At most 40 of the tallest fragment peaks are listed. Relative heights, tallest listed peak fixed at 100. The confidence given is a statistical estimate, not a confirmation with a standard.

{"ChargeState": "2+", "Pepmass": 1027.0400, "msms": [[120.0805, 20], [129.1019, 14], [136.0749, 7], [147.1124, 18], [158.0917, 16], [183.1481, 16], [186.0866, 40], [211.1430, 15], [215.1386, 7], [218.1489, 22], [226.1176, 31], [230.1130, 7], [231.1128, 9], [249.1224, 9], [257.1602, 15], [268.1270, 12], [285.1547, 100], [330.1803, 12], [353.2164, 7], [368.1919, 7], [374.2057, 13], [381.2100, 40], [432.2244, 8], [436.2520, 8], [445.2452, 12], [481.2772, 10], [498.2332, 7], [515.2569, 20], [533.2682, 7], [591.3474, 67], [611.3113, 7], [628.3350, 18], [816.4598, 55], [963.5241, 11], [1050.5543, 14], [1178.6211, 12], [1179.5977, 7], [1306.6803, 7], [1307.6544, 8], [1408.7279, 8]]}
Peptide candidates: {"NAVFTITGAGASFPQPIYAK": 0.99}
PTMs: none
Formula: C96H145N23O27
Neutral mass: 2052.065 Da
Assigned peaks: [(120.0805, "F immonium"), (129.1019, "y1-H2O"), (136.0749, "Y immonium"), (147.1124, "y1"), (158.0917, "a2"), (183.1481, "int PI-CO"), (186.0866, "b2"), (211.1430, "int PI"), (215.1386, "int TI"), (218.1489, "y2"), (226.1176, "int PQ"), (230.1130, "int TGA"), (231.1128, "int FT-H2O"), (249.1224, "int FT"), (257.1602, "a3"), (268.1270, "b3-NH3"), (285.1547, "b3"), (374.2057, "int PIY"), (381.2100, "y3"), (432.2244, "b4"), (436.2520, "int PQPI"), (445.2452, "int PIYA"), (515.2569, "b5-H2O"), (533.2682, "b5"), (591.3474, "y5"), (628.3350, "b6-H2O"), (816.4598, "y7"), (963.5241, "y8"), (1050.5543, "y9"), (1178.6211, "y11"), (1306.6803, "y13")]

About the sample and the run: Protein cleavage by trypsin. Instrument: Q Exactive. The peak lists were processed by MaxQuant, which moves fragments of known charge to their 1+ m/z.